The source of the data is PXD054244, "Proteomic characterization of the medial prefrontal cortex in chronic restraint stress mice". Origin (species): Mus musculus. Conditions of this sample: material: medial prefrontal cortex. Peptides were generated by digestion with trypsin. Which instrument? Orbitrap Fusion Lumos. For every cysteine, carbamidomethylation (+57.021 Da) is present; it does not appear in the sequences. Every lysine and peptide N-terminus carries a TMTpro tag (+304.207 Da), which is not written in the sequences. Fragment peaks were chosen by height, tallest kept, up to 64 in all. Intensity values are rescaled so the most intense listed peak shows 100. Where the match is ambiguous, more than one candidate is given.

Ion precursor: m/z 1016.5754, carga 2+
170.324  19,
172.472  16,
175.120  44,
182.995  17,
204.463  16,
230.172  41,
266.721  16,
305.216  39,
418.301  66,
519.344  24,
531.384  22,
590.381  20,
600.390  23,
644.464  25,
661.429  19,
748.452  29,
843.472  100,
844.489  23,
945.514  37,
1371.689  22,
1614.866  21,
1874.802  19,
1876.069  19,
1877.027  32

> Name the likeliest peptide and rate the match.
LTAASVVQDNEQLALR
Reliability: near certain

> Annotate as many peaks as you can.
- y7, 843.47
- b1, 418.30
- y1, 175.12
- whole tag, 305.22
- b5, 748.45
- b2, 519.34
- y5, 600.39
- y15, 1614.87
- b3, 590.38
- b4, 661.43

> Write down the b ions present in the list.
b1, b2, b3, b4 and b5.

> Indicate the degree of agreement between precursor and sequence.
Compared with the calculated m/z (1016.5715), the error amounts to +3.8 ppm.

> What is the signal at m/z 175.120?
m/z 175.120 represents y1, namely the last residue (R), charge 1+.

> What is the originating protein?
von Willebrand factor A domain-containing protein 5B2 (Vwa5b2, Q3UR50), residues 892 to 907.